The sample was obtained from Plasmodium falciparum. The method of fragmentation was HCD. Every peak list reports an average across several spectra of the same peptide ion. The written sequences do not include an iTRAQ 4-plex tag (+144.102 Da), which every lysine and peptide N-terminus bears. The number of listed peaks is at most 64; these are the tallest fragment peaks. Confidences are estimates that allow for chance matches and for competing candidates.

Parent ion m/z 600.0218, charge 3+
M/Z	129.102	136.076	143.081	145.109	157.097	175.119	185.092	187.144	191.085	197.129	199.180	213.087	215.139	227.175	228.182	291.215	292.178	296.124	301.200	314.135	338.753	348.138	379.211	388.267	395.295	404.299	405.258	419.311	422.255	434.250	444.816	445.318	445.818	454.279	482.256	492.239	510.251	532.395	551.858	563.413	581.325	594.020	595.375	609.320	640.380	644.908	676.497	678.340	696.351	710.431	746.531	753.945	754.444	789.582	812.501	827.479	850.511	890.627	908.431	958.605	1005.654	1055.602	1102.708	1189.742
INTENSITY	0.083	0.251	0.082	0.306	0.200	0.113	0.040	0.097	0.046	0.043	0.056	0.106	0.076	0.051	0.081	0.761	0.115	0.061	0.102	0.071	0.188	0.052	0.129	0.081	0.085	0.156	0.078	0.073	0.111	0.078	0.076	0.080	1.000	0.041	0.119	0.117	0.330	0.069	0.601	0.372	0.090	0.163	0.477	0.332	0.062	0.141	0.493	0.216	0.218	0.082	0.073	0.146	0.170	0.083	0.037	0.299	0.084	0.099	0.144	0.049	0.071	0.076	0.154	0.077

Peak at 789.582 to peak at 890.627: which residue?
Gap of 101.045 observed, consistent with residue mass 101.048 for threonine (T).

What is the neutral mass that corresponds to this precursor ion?
Using (m/z − 1.00728) × 3, the mass is 1797.044 Da.

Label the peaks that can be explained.
291.215 is y1 +K, 563.413 is y2 +K, 676.497 is y3 +L, 338.753 is y3^2, 789.582 is y4 +I, 395.295 is y4^2, 890.627 is y5 +T, 445.818 is y5^2, 1005.654 is y6 +D, 1102.708 is y7 +P, 551.858 is y7^2, 1189.742 is y8 +S, 595.375 is y8^2, 644.908 is y9^2 +V, 710.431 is y10^2 +M, 753.945 is y11^2 +S, 292.178 is b1 +F, 379.211 is b2 +S, 510.251 is b3 +M, 609.320 is b4 +V, 696.351 is b5 +S, 908.431 is b7 +PD, 492.239 is b3-H2O, 678.340 is b5-H2O, 482.256 is a3, 581.325 is a4, 594.020 is parent-H2O^3, 157.097 is internal-SP-CO, 185.092 is internal-SP, 187.144 is internal-TI-CO, 197.129 is internal-TI-H2O, 199.180 is internal-IL-CO, 213.087 is internal-PD, 215.139 is internal-TI, 227.175 is internal-IL, 296.124 is internal-PDT-H2O, 314.135 is internal-PDT, 812.501 is internal-PDTILK, 145.109 is cleaved tag, 754.444 is y11^2 M+1

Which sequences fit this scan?
#1 FSMVSPDTILKK (firm)

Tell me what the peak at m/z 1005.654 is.
m/z 1005.654 is due to y6, that is, the last 6 residues (DTILKK), charge 1+.

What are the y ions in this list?
y1, y2, y3, y4, y5, y6, y7, y8, y9, y10 and y11.

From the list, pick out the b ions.
b1, b2, b3, b4, b5 and b7.